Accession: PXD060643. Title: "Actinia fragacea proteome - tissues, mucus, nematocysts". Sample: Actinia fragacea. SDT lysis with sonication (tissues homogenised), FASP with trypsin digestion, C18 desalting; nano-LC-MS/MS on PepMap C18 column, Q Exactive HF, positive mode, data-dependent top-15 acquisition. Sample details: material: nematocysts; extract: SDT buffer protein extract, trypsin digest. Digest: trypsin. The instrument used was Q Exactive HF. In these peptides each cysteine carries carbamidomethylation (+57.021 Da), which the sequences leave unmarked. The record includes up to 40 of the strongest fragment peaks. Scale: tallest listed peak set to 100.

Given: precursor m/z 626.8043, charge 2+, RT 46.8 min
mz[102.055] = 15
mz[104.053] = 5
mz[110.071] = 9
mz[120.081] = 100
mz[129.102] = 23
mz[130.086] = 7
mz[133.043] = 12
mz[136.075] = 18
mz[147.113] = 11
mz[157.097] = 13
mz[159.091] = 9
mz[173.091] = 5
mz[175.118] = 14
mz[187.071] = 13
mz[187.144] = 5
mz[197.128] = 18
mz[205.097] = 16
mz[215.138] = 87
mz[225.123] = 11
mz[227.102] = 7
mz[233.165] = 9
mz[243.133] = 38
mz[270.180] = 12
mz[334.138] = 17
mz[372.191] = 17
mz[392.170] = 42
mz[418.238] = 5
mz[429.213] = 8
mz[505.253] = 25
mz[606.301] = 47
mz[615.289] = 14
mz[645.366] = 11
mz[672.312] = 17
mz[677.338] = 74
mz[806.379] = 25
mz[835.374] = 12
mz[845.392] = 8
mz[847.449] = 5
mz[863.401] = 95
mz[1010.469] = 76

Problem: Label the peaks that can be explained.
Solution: y1 at 175.118, y3 at 392.170, y4 at 505.253, y5 at 606.301, y6 at 677.338, y7 at 806.379, y8 at 863.401, y9 at 1010.469, b2 at 243.133, y8-H2O at 845.392, b2-H2O at 225.123, b3-H2O at 372.191, b4-H2O at 429.213, a1 at 102.055, a2 at 215.138, internal-AT at 173.091, internal-GE at 187.071, internal-FG at 205.097, internal-FGE at 334.138, imm. F at 120.081, imm. C(cam) at 133.043

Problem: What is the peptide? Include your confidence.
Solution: {"ELFGEATIGCR": "99%"}

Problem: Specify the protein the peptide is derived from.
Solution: Glycerol-3-phosphate dehydrogenase [NAD(+)] (LOC116306002, A0A6P8IWV4, Actinia tenebrosa), residues 205 to 215.

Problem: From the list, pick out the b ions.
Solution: b2.

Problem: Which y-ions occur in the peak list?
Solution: y1, y3, y4, y5, y6, y7, y8 and y9.

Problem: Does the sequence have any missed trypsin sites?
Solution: Missed sites: 0.